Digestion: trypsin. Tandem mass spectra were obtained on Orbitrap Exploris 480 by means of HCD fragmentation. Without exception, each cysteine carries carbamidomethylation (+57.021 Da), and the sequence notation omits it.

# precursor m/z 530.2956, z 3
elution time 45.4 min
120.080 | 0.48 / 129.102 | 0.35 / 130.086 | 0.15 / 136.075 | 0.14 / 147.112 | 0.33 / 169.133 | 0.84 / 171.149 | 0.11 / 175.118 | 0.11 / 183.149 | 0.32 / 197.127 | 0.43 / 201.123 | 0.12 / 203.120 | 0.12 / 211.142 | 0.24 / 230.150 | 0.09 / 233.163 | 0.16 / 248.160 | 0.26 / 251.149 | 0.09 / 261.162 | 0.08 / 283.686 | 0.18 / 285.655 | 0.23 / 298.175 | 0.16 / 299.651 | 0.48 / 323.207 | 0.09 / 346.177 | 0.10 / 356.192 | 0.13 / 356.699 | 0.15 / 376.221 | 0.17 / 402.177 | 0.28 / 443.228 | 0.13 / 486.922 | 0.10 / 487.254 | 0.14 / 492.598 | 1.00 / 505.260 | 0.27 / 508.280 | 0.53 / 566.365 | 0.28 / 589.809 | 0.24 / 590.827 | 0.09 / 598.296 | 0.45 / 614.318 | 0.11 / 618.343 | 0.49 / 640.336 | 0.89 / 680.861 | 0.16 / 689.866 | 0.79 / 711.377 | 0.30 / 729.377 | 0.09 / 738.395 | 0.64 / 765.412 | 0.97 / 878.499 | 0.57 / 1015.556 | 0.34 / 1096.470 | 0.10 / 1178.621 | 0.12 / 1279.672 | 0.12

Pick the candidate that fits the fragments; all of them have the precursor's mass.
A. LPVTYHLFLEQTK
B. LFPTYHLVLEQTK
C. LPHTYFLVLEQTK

Result: A, LPVTYHLFLEQTK. Match counts for b and y ions: 18 for A, 7 for B and 8 for C.

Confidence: 99%
Peak assignments: [(147.112, "y1"), (248.160, "y2"), (376.221, "y3"), (505.260, "y4"), (618.343, "y5"), (765.412, "y6"), (878.499, "y7"), (1015.556, "y8"), (508.280, "y8^2+"), (1178.621, "y9"), (589.809, "y9^2+"), (1279.672, "y10"), (640.336, "y10^2+"), (689.866, "y11^2+"), (738.395, "y12^2+"), (492.598, "y12^3+"), (211.142, "b2"), (711.377, "b6"), (356.192, "b6^2+"), (129.102, "y1-H2O"), (130.086, "y1-NH3"), (230.150, "y2-H2O"), (487.254, "y4-H2O"), (680.861, "y11-H2O^2+"), (183.149, "a2"), (169.133, "int(PV-CO)"), (197.127, "int(PV)"), (201.123, "int(VT)"), (251.149, "int(HL)"), (298.175, "int(PVT)"), (402.177, "int(TYH)"), (598.296, "int(PVTYH)"), (120.080, "Imm-F"), (136.075, "Imm-Y")]